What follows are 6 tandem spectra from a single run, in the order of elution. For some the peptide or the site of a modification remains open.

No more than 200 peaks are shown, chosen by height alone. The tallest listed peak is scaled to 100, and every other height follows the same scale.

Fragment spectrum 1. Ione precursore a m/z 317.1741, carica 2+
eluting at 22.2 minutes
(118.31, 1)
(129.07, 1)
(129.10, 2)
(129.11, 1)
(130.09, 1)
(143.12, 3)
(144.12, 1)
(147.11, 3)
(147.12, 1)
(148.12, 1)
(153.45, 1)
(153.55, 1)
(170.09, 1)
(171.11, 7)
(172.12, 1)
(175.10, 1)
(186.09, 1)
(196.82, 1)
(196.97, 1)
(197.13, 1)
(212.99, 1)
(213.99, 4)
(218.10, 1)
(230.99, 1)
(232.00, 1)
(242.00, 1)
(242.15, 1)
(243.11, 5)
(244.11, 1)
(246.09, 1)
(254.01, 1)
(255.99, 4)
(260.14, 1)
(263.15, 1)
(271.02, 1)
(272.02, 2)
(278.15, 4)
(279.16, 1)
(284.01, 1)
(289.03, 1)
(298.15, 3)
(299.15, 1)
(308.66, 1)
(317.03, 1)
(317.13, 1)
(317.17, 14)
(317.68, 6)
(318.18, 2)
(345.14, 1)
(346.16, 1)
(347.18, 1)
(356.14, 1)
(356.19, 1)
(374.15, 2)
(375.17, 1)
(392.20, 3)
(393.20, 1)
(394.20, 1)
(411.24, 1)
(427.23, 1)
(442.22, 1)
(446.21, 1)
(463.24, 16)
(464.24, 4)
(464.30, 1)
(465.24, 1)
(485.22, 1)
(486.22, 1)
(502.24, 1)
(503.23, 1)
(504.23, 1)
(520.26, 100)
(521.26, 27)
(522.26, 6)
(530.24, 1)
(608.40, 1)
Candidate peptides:
* LGANMK (99%)
Backbone bonds with an ion: 5 of 5 | Protein: Plastin-3 (PLS3, P13797) | Protein's organism: Homo sapiens | Order not fixed by the main ion series: none
Peak labels: 147.11 -> y1; 278.15 -> y2; 392.20 -> y3; 463.24 -> y4; 520.26 -> y5; 171.11 -> b2; 242.15 -> b3; 356.19 -> b4; 129.10 -> y1-H2O; 130.09 -> y1-NH3; 260.14 -> y2-H2O; 375.17 -> y3-NH3; 446.21 -> y4-NH3; 503.23 -> y5-NH3; 143.12 -> a2; 308.66 -> p-NH3++; 317.17 -> p++; 129.07 -> internal-GA; 186.09 -> internal-AN; 218.10 -> internal-NM-CO; 243.11 -> internal-GAN; 246.09 -> internal-NM; 374.15 -> internal-GANM; 144.12 -> a2 isotope; 148.12 -> y1 isotope; 172.12 -> b2 isotope; 244.11 -> internal-GAN isotope; 279.16 -> y2 isotope; 317.68 -> p++ isotope; 318.18 -> p++ 2nd isotope; 393.20 -> y3 isotope; 394.20 -> y3 2nd isotope; 464.24 -> y4 isotope; 504.23 -> y5-NH3 isotope; 521.26 -> y5 isotope

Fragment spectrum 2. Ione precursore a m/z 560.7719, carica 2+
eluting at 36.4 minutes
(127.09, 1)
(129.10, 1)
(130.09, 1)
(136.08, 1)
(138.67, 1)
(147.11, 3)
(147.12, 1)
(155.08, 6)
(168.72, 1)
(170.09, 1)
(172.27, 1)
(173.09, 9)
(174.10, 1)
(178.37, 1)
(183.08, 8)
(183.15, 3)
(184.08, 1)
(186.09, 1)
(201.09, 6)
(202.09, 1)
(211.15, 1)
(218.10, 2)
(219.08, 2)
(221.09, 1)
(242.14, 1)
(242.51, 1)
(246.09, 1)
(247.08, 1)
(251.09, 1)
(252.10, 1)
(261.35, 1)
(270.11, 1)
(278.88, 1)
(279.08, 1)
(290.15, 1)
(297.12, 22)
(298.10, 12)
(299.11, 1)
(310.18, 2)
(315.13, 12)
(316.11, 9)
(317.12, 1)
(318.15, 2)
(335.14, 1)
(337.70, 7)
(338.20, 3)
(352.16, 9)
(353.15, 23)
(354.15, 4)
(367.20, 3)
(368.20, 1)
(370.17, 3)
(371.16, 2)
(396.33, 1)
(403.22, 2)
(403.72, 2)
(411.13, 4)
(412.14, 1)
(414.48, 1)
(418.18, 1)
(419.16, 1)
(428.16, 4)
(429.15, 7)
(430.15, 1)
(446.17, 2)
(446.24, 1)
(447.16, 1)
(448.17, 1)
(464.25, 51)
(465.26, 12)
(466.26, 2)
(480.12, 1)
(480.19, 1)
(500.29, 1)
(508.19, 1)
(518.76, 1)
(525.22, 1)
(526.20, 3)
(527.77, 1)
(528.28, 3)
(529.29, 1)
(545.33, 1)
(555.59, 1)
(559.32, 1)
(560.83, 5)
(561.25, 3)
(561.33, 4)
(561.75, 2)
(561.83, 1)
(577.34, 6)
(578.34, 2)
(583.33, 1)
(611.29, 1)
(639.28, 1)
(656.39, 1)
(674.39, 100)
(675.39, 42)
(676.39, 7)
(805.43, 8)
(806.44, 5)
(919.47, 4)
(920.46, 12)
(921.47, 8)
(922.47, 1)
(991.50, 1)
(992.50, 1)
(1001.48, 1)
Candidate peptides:
* EAN[+0.9840]MPLPGYK (95%)
* EANMPLPGYK selected as M+1 (5%)
Either deamidation, or the instrument picked a heavier isotope.
Backbone bonds with an ion: 9 of 9 | Protein: Plastin-3 (PLS3, P13797) | Protein's organism: Homo sapiens | Order not fixed by the main ion series: none
Peak labels (first sequence): 147.11 -> y1; 310.18 -> y2; 367.20 -> y3; 464.25 -> y4; 577.34 -> y5; 674.39 -> y6; 337.70 -> y6++; 805.43 -> y7; 403.22 -> y7++; 920.46 -> y8; 991.50 -> y9; 201.09 -> b2; 316.11 -> b3; 447.16 -> b4; 129.10 -> y1-H2O; 130.09 -> y1-NH3; 446.24 -> y4-H2O; 183.08 -> b2-H2O; 298.10 -> b3-H2O; 429.15 -> b4-H2O; 526.20 -> b5-H2O; 639.28 -> b6-H2O; 173.09 -> a2; 419.16 -> a4; 127.09 -> internal-PG-CO; 155.08 -> internal-PG; 183.15 -> internal-PL-CO; 211.15 -> internal-PL; 219.08 -> internal-N[+0.9840]M-CO; 221.09 -> internal-GY; 247.08 -> internal-N[+0.9840]M; 318.15 -> internal-PGY; 528.28 -> internal-PLPGY; 136.08 -> immonium Y; 174.10 -> a2 isotope; 184.08 -> b2-H2O isotope; 202.09 -> b2 isotope; 299.11 -> b3-H2O isotope; 317.12 -> b3 isotope; 338.20 -> y6++ isotope; 368.20 -> y3 isotope; 430.15 -> b4-H2O isotope; 448.17 -> b4 isotope; 465.26 -> y4 isotope; 466.26 -> y4 2nd isotope; 529.29 -> internal-PLPGY isotope; 578.34 -> y5 isotope; 675.39 -> y6 isotope; 676.39 -> y6 2nd isotope; 806.44 -> y7 isotope; 921.47 -> y8 isotope; 922.47 -> y8 2nd isotope

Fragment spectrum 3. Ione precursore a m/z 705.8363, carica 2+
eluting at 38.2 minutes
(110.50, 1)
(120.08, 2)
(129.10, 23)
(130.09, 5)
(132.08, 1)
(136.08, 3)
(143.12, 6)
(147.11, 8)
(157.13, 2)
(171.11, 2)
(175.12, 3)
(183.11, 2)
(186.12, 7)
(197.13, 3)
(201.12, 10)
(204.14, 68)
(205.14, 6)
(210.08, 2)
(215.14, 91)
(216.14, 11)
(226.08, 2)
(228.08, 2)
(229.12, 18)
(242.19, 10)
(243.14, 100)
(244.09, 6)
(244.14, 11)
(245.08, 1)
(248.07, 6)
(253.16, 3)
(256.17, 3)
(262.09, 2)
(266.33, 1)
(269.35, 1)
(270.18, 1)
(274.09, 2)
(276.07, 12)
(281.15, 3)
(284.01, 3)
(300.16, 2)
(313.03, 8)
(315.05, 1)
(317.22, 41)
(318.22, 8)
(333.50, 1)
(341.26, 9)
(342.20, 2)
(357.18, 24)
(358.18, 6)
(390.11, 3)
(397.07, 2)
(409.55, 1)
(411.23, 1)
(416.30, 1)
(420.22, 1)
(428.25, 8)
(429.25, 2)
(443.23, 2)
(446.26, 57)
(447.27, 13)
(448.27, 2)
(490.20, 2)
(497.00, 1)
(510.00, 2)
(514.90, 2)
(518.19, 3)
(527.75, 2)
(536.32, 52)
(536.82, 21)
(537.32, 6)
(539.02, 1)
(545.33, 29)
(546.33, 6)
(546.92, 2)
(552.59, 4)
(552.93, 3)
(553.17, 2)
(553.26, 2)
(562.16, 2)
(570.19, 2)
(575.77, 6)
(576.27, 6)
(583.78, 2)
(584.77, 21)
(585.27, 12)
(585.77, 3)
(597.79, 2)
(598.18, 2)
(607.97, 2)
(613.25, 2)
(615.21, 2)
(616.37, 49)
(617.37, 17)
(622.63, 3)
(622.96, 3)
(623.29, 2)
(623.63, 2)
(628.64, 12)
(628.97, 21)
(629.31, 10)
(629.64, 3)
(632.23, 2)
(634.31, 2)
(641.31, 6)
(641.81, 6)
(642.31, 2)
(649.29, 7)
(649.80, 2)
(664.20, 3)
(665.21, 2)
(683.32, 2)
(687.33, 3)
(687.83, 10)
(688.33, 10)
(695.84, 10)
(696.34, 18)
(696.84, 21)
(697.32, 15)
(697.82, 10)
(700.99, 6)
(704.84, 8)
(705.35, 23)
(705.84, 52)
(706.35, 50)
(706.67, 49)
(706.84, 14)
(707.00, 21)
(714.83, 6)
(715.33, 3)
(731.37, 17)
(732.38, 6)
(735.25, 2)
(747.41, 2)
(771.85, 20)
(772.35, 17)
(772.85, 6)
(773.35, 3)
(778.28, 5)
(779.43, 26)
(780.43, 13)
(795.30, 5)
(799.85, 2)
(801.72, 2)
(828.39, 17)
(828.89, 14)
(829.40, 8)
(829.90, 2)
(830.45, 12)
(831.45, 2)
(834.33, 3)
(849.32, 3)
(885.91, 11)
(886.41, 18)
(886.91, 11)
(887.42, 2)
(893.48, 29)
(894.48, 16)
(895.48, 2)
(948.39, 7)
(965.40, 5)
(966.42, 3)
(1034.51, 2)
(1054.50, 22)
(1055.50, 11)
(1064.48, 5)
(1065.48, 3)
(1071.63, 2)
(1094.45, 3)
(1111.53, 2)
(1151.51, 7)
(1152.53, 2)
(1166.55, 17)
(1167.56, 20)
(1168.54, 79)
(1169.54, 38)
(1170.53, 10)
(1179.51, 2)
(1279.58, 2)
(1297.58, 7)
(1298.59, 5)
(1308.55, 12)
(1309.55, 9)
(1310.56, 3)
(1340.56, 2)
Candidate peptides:
* IEN[+0.9840]C[+57.0215]NYAVELGK (40%)
* IENC[+57.0215]N[+0.9840]YAVELGK (30%)
* LENC[+57.0215]N[+0.9840]YAVELGK (30%)
Peak labels (first sequence): 147.11 -> y1; 204.14 -> y2; 317.22 -> y3; 446.26 -> y4; 545.33 -> y5; 616.37 -> y6; 779.43 -> y7; 893.48 -> y8; 1168.54 -> y10; 584.77 -> y10++; 1297.58 -> y11; 649.29 -> y11++; 243.14 -> b2; 518.19 -> b4; 795.30 -> b6; 965.40 -> b8; 1094.45 -> b9; 129.10 -> y1-H2O; 130.09 -> y1-NH3; 186.12 -> y2-H2O; 428.25 -> y4-H2O; 1151.51 -> y10-NH3; 575.77 -> y10-H2O++; 1279.58 -> y11-H2O; 615.21 -> b5-NH3; 778.28 -> b6-NH3; 849.32 -> b7-NH3; 948.39 -> b8-NH3; 215.14 -> a2; 490.20 -> a4; 697.32 -> p-NH3++; 705.84 -> p++; 143.12 -> internal-AV-CO; 171.11 -> internal-AV; 201.12 -> internal-VE-CO; 229.12 -> internal-VE; 245.08 -> internal-EN[+0.9840]; 248.07 -> internal-N[+0.9840]C[+57.0215]-CO; 276.07 -> internal-N[+0.9840]C[+57.0215]; 300.16 -> internal-AVE; 342.20 -> internal-VEL; 390.11 -> internal-N[+0.9840]C[+57.0215]N; 553.17 -> internal-N[+0.9840]C[+57.0215]NY; 136.08 -> immonium Y; 205.14 -> y2 isotope; 216.14 -> a2 isotope; 244.14 -> b2 isotope; 318.22 -> y3 isotope; 429.25 -> y4-H2O isotope; 447.27 -> y4 isotope; 448.27 -> y4 2nd isotope; 546.33 -> y5 isotope; 576.27 -> y10-H2O++ isotope; 585.27 -> y10++ isotope; 585.77 -> y10++ 2nd isotope; 617.37 -> y6 isotope; 697.82 -> p-NH3++ isotope; 780.43 -> y7 isotope; 894.48 -> y8 isotope; 895.48 -> y8 2nd isotope; 1169.54 -> y10 isotope; 1298.59 -> y11 isotope

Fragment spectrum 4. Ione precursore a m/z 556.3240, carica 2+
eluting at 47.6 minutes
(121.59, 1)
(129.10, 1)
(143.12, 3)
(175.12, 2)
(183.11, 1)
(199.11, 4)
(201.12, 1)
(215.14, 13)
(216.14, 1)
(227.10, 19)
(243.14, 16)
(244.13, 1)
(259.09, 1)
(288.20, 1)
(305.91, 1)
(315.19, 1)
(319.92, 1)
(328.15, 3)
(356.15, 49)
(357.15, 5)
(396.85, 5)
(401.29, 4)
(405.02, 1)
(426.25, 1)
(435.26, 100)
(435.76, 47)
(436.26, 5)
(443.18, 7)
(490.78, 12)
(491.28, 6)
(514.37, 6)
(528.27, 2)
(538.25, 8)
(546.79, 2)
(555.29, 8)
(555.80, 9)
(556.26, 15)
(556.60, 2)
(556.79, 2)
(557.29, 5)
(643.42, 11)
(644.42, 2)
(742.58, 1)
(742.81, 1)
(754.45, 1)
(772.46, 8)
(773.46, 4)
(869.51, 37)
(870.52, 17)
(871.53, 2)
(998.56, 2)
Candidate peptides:
* [+42.0106]-LSPEELLLR (99%)
Backbone bonds with an ion: 7 of 8 | Order not fixed by the main ion series: L1-S2
Peak labels: 175.12 -> y1; 288.20 -> y2; 401.29 -> y3; 514.37 -> y4; 643.42 -> y5; 772.46 -> y6; 869.51 -> y7; 435.26 -> y7++; 243.14 -> b2; 754.45 -> y6-H2O; 426.25 -> y7-H2O++; 215.14 -> a2; 199.11 -> internal-PE-CO; 227.10 -> internal-PE; 259.09 -> internal-EE; 356.15 -> internal-PEE; 443.18 -> internal-SPEE; 216.14 -> a2 isotope; 357.15 -> internal-PEE isotope; 435.76 -> y7++ isotope; 436.26 -> y7++ 2nd isotope; 644.42 -> y5 isotope; 773.46 -> y6 isotope; 870.52 -> y7 isotope; 871.53 -> y7 2nd isotope

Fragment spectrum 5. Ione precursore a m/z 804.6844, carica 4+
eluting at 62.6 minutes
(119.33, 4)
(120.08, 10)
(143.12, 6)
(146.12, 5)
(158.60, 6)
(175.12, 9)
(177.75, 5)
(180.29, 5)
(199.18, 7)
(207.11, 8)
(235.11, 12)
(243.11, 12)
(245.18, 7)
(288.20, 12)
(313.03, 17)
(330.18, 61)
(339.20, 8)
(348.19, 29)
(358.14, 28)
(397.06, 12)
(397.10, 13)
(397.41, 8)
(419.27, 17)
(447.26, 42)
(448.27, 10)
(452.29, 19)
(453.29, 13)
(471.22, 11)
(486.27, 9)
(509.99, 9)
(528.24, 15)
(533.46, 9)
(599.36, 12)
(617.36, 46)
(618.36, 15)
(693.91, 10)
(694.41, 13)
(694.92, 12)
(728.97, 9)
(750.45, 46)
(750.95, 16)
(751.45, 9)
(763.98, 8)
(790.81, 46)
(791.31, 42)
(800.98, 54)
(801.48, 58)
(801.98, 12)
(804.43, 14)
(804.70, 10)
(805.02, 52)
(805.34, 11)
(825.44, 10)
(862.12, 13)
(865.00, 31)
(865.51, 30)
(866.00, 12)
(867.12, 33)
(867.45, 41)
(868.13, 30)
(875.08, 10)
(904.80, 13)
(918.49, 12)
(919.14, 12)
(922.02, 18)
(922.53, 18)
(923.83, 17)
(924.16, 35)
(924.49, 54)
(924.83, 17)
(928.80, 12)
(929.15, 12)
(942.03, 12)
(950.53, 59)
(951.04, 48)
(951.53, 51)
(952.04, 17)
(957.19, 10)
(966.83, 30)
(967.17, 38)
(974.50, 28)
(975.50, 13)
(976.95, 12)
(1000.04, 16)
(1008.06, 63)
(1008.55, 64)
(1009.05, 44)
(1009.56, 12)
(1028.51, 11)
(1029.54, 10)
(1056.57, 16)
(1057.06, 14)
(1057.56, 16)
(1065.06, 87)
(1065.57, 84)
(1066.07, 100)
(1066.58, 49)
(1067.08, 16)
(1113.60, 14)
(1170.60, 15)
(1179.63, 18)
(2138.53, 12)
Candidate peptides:
* FSLVGIGGQDLNDGNQTLTLALVWQLMRR (99%)
Backbone bonds with an ion: 16 of 28 | Protein: Plastin-3 (PLS3, P13797) | Protein's organism: Homo sapiens | Order not fixed by the main ion series: F1-S2, G7-D10, T19-L22, V23-R28
Peak labels: 175.12 -> y1; 330.18 -> y7+++; 693.91 -> y11++; 750.45 -> y12++; 800.98 -> y13++; 865.00 -> y14++; 922.02 -> y15++; 950.53 -> y16++; 1008.06 -> y17++; 1065.06 -> y18++; 867.12 -> y23+++; 904.80 -> y24+++; 923.83 -> y25+++; 235.11 -> b2; 348.19 -> b3; 447.26 -> b4; 617.36 -> b6; 974.50 -> b10; 942.03 -> y16-NH3++; 1056.57 -> y18-NH3++; 1170.60 -> y20-NH3++; 486.27 -> b5-H2O; 599.36 -> b6-H2O; 207.11 -> a2; 419.27 -> a4; 243.11 -> internal-NQ; 358.14 -> internal-GGQD; 471.22 -> internal-QDLN; 120.08 -> immonium F; 448.27 -> b4 isotope; 618.36 -> b6 isotope; 694.41 -> y11++ isotope; 750.95 -> y12++ isotope; 751.45 -> y12++ 2nd isotope; 801.48 -> y13++ isotope; 801.98 -> y13++ 2nd isotope; 922.53 -> y15++ isotope; 924.16 -> y25+++ isotope; 924.49 -> y25+++ 2nd isotope; 924.83 -> y25+++ 3rd isotope; 951.04 -> y16++ isotope; 975.50 -> b10 isotope; 1057.06 -> y18-NH3++ isotope; 1057.56 -> y18-NH3++ 2nd isotope; 1065.57 -> y18++ isotope; 1066.07 -> y18++ 2nd isotope; 1066.58 -> y18++ 3rd isotope

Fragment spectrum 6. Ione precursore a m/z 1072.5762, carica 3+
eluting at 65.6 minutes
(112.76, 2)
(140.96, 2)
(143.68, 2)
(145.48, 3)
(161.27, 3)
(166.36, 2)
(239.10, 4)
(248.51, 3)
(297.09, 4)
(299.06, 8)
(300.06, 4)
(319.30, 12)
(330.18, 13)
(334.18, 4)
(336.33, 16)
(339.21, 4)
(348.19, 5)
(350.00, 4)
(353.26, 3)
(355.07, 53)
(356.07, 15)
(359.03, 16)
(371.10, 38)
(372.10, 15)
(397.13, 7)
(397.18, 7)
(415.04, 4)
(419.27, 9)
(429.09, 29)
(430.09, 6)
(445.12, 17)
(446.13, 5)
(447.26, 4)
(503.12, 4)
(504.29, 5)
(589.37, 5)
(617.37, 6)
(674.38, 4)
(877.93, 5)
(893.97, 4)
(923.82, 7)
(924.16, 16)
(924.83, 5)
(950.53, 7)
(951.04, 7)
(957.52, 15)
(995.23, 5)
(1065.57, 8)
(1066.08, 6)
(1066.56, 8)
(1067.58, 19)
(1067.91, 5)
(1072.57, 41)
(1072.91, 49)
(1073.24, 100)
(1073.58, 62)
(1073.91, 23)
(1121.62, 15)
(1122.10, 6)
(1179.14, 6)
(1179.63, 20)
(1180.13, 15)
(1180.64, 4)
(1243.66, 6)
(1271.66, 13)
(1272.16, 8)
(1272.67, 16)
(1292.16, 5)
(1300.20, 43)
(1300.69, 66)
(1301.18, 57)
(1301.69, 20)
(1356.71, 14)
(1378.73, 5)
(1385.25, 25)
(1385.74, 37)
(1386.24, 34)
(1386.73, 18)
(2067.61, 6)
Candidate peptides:
* FSLVGIGGQDLNDGNQTLTLALVWQLMRR (90%)
Backbone bonds with an ion: 8 of 28 | Protein: Plastin-3 (PLS3, P13797) | Protein's organism: Homo sapiens | Order not fixed by the main ion series: F1-L3, G8-Q9, L11-D13, G14-R29
Peak labels: 950.53 -> y16++; 1121.62 -> y19++; 1179.14 -> y20++; 1271.66 -> y22++; 1300.20 -> y23++; 1356.71 -> y24++; 1385.25 -> y25++; 348.19 -> b3; 447.26 -> b4; 504.29 -> b5; 617.37 -> b6; 674.38 -> b7; 330.18 -> b3-H2O; 419.27 -> a4; 589.37 -> a6; 1066.56 -> p-H2O+++; 1072.57 -> p+++; 1072.91 -> p+++ isotope; 1073.24 -> p+++ 2nd isotope; 1073.58 -> p+++ 3rd isotope; 1272.16 -> y22++ isotope; 1272.67 -> y22++ 2nd isotope; 1300.69 -> y23++ isotope

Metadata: The sample was sourced from Homo sapiens. Enzyme used for proteolysis: trypsin. Peptide fragmentation: HCD.